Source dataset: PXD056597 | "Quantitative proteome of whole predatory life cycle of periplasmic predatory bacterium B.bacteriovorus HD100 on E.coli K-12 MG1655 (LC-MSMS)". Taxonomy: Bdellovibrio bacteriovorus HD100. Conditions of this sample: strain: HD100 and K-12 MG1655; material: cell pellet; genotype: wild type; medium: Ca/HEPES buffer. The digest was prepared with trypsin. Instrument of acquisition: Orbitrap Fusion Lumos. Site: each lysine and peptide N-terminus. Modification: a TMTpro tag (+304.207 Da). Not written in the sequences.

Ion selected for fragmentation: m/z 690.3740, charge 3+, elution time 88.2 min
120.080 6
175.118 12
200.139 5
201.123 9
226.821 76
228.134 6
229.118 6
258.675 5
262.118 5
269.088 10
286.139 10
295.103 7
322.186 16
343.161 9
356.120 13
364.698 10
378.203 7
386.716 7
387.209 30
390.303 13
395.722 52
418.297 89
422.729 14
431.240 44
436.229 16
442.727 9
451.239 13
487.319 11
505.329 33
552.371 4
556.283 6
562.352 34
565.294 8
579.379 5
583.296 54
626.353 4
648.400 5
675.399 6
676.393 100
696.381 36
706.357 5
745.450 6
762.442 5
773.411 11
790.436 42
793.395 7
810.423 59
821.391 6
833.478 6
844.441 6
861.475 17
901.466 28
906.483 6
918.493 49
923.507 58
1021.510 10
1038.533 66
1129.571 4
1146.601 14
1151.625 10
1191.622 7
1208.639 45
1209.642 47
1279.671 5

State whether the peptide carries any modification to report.
No modification to report.

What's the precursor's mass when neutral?
M = (m/z − 1.00728) × 3 = 2068.100 Da.

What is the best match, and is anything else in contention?
* ISGNNAGLDLNLFNFR (secure)

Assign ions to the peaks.
immonium F = 120.080; y1 = 175.118; internal LN-CO = 200.139; internal LD-CO = 201.123; internal LN = 228.134; internal LD = 229.118; internal FN = 262.118; internal GLD = 286.139; y2 = 322.186; internal DLN = 343.161; a1 = 390.303; b1 = 418.297; y3 = 436.229; b2-H2O = 487.319; b2 = 505.329; b3 = 562.352; y4 = 583.296; a4 = 648.400; b4 = 676.393; y5 = 696.381; a5 = 762.442; b5-NH3 = 773.411; b5 = 790.436; y6-NH3 = 793.395; y6 = 810.423; a6 = 833.478; b6-NH3 = 844.441; b6 = 861.475; b7-NH3 = 901.466; y7-NH3 = 906.483; b7 = 918.493; y7 = 923.507; y8-NH3 = 1021.510; y8 = 1038.533; b9-NH3 = 1129.571; b9 = 1146.601; y9 = 1151.625; y10-NH3 = 1191.622; y10 = 1208.639; y10 M+1 = 1209.642; y11 = 1279.671

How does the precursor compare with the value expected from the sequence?
That is an error of -1.2 ppm, since the calculated m/z is 690.3748.